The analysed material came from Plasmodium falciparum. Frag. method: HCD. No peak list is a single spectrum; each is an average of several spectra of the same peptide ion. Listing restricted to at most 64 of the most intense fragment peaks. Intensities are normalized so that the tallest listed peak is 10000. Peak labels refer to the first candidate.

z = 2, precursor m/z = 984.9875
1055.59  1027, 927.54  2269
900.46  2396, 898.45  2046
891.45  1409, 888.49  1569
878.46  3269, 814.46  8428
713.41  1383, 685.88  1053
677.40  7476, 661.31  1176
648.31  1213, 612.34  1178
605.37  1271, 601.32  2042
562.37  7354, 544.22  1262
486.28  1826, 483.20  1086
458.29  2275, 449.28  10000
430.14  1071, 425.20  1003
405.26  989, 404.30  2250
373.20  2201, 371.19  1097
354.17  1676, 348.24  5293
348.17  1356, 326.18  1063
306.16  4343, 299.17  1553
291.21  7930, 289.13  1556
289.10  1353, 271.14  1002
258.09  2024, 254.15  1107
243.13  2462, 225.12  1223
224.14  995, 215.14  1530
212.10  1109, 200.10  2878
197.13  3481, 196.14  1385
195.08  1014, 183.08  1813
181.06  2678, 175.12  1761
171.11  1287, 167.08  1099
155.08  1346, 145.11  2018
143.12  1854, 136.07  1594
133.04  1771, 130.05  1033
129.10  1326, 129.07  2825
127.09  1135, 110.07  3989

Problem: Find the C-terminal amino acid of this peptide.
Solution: R (arginine).

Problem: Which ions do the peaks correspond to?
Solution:
306.16  y2
110.07  immonium H
458.29  a3
373.20  b2
898.45  y7
145.11  intact tag
486.28  b3
175.12  y1
289.13  y2-NH3
713.41  b5
648.31  y5

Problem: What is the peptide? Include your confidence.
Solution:
  [+144.1021]-NNLNIDQDHIINDMR: 0.99

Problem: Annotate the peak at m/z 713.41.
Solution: m/z 713.41, ion b5, the first 5 residues (NNLNI), charge 1+.